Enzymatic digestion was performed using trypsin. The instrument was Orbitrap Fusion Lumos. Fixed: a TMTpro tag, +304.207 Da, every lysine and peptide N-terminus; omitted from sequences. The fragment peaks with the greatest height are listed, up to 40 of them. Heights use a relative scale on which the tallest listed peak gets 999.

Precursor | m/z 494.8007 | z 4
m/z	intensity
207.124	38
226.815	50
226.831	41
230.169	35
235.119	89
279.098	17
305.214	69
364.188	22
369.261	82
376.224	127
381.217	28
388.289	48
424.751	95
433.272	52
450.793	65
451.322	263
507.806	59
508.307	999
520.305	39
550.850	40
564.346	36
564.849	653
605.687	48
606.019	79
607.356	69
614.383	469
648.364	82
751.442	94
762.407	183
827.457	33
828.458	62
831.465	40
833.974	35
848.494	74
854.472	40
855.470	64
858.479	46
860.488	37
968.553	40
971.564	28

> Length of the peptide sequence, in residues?
8 residues.

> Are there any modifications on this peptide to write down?
None.

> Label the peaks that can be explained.
508.307 = b3 2+, 564.849 = b4 2+, 614.383 = y2, 451.322 = y1, 376.224 = y3 2+, 424.751 = y4 2+, 751.442 = y3, 235.119 = internal PH, 369.261 = b1 2+, 848.494 = y4, 305.214 = cleaved tag, 450.793 = b2 2+, 831.465 = y4-NH3, 207.124 = internal PH-CO, 279.098 = internal YD

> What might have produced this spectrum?
KYDLPHYK
Match probability: 99%
Runners-up: n/a

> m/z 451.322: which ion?
Ion y1 is the peak at m/z 451.322: the last residue (K), charge 1+.

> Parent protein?
DNA topoisomerase (ATP-hydrolyzing) (top6A, Q6MJB7), residues 303 to 310.